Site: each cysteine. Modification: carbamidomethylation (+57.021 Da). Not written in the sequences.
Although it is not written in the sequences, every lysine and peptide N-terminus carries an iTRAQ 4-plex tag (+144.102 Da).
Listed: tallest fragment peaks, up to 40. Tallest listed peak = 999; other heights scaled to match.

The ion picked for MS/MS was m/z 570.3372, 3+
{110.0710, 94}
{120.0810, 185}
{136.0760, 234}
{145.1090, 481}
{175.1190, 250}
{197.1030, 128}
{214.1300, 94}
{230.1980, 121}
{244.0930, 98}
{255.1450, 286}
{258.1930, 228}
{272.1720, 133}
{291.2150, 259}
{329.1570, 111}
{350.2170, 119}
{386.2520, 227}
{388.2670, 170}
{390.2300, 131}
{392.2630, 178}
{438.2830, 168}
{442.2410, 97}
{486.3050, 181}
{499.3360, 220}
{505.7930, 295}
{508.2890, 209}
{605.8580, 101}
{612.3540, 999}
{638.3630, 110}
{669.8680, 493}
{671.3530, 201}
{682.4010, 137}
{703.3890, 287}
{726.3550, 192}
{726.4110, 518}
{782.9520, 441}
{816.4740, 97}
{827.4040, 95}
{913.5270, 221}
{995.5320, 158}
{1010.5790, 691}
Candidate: ILN(deam)GRPPLGFLNPR (confidence 0.99)
Calculated mass: 1707.9906 Da | Precursor mass error: -0.5 ppm | Share of listed intensity explained: 66% | Backbone bonds with an ion: 10 of 13 | Observed mass: 1707.990 Da | Order not fixed by the main ion series: G4-R5, G9-F10, L11-N12
Ion assignments: 175.1190 -> y1 | 272.1720 -> y2 | 703.3890 -> y6 | 816.4740 -> y7 | 913.5270 -> y8 | 1010.5790 -> y9 | 505.7930 -> y9++ | 612.3540 -> y11++ | 669.8680 -> y12++ | 726.4110 -> y13++ | 258.1930 -> b1 | 486.3050 -> b3 | 350.2170 -> b5++ | 605.8580 -> b10++ | 255.1450 -> y2-NH3 | 682.4010 -> b5-NH3 | 390.2300 -> b6-NH3++ | 230.1980 -> a1 | 214.1300 -> int GR | 329.1570 -> int N(deam)GR | 442.2410 -> int LN(deam)GR | 120.0810 -> immonium F | 145.1090 -> cleaved tag

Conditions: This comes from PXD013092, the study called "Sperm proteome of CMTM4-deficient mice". The origin of the sample is Mus musculus. Sample details: material: sperm; itraq mix: Cmtm4 knockout and wild type. Digest: trypsin. Instrument: Q Exactive.